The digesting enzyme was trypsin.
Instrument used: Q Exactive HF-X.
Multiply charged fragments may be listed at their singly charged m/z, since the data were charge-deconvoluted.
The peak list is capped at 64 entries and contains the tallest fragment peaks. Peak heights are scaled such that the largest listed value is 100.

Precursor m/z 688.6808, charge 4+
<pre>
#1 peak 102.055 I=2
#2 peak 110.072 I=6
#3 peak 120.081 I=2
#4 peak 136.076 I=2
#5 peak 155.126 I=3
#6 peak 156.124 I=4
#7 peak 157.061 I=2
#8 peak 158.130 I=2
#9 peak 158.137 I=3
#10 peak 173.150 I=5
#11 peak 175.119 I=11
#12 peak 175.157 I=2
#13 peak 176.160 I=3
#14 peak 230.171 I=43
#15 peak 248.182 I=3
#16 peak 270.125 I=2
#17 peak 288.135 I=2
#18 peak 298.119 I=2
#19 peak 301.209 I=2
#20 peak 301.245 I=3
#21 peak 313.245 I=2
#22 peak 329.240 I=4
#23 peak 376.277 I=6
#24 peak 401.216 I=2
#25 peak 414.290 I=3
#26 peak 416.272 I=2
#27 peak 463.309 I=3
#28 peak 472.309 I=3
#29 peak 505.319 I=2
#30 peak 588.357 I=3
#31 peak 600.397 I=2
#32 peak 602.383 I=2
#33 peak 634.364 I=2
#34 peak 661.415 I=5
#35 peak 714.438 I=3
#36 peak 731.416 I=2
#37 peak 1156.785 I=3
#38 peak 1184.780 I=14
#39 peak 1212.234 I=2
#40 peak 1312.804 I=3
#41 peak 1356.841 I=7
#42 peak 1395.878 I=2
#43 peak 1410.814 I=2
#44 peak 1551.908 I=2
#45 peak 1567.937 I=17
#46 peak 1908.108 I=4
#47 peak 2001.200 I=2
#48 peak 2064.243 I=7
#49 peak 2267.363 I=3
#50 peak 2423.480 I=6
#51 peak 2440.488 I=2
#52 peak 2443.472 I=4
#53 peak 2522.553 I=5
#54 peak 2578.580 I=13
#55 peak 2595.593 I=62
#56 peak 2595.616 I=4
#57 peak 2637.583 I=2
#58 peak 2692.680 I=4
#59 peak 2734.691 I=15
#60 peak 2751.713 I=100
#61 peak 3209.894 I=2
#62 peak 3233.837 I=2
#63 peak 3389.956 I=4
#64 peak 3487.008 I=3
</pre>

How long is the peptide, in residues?
Number of residues: 17.

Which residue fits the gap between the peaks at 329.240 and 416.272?
Between the peaks lies a gap of 87.032, matching serine (S), for which the residue mass is 87.032.

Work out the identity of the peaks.
102.055 = imm E, 175.119 = y1, 230.171 = intact tag, 301.245 = a1, 329.240 = b1, 401.216 = y3, 416.272 = b2, 600.397 = b4, 714.438 = b5, 1156.785 = a7, 1184.780 = b7, 1212.234 = y16^2, 1356.841 = y8, 1395.878 = b9, 1567.937 = y10, 2423.480 = y16, 2751.713 = p

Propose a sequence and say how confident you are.
[TMT6plex]-VSLANLK[TMT6plex]PNPGSK[TMT6plex]K[TMT6plex]PER (very strong, 99%)

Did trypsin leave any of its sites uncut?
Missed cleavage count: 1; located after K13.

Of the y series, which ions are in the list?
y1, y3, y8, y10 and y16.

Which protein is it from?
Large ribosomal subunit protein uL15m (MRPL15, Q9P015), residues 22 to 38.